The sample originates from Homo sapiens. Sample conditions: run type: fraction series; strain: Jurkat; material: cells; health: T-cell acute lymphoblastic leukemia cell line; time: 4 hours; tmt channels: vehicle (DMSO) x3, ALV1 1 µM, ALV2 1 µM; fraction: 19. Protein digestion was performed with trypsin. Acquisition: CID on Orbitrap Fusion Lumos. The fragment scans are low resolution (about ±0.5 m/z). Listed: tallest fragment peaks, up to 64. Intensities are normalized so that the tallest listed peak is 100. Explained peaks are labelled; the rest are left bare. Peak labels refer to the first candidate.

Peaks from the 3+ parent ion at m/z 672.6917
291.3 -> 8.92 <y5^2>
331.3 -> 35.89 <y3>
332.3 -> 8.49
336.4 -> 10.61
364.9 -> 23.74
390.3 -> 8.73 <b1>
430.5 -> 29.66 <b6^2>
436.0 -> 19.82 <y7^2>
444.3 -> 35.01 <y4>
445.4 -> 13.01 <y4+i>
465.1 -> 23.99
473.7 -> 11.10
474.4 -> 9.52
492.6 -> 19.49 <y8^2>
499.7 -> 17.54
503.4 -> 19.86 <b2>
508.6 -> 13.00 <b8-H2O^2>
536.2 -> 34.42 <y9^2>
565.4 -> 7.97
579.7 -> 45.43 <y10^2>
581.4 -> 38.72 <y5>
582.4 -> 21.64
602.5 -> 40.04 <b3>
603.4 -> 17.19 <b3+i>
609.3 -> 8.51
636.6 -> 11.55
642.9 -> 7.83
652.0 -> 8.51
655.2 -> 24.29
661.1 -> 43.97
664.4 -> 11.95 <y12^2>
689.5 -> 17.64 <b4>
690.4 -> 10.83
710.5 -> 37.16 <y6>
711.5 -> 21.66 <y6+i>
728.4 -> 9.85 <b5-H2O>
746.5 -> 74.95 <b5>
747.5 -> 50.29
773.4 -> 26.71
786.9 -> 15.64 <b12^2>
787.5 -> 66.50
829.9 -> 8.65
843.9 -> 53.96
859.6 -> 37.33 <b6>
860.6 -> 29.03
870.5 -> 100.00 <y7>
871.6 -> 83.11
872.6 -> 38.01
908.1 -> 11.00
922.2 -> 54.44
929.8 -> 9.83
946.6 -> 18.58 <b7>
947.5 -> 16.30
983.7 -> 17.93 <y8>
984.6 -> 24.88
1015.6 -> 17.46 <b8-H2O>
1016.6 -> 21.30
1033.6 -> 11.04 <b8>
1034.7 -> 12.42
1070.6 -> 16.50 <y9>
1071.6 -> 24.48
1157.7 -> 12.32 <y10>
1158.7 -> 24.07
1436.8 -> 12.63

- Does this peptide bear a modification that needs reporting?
  Yes, report a TMT 6/10/11-plex tag on the N-terminus, carbamidomethylation on C1 and carbamidomethylation on C10.

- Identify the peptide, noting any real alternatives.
  [TMT6plex]-C[Carbamidomethyl]LVSGLSSLC[Carbamidomethyl]EHLGVR, 99%

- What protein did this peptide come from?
  Sec1 family domain-containing protein 2 (SCFD2, Q8WU76), residues 218 to 233.

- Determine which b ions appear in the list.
  b1, b2, b3, b4, b5, b6, b7, b8 and b12.